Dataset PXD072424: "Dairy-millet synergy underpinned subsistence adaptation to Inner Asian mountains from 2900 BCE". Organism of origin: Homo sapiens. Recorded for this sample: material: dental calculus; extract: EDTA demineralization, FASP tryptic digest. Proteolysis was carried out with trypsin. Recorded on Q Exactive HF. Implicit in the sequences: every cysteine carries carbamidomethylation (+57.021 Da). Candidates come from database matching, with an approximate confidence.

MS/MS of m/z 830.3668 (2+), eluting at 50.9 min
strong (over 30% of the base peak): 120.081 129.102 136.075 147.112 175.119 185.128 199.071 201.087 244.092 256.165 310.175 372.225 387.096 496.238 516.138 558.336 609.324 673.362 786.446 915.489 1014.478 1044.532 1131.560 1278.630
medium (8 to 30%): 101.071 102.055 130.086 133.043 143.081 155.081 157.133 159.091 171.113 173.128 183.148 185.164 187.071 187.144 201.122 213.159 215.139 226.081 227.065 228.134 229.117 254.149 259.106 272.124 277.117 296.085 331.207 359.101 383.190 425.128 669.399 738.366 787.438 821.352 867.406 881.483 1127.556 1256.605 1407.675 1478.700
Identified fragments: immonium F = 120.081, y1-H2O = 129.102, immonium Y = 136.075, y8 = 1014.478, b3-NH3 = 387.096, y2 = 310.175, y1 = 147.112, b4-NH3 = 516.138, y4 = 496.238, b2 = 244.092, y5 = 609.324, prec-H2O²⁺ = 821.352, y7 = 867.406, y1-NH3 = 130.086, immonium E = 102.055, y9 = 1127.556, y6 = 738.366, immonium C(cam) = 133.043, a1 = 101.071, y10 = 1256.605, b2-H2O = 226.081, b2-NH3 = 227.065
Possible identities:
* QN[+0.9840]CELFEQ[+0.9840]LGEYK (confidence 0.95)
PTMs: deamidation on N2 and deamidation on Q8; Calculated mass: 1658.7134 Da; Precursor mass error: +3.4 ppm; Protein match: Albumin (ALB, P02768); Protein positions: 414-426; Taxon: Homo sapiens; Precursor neutral mass: 1658.719 Da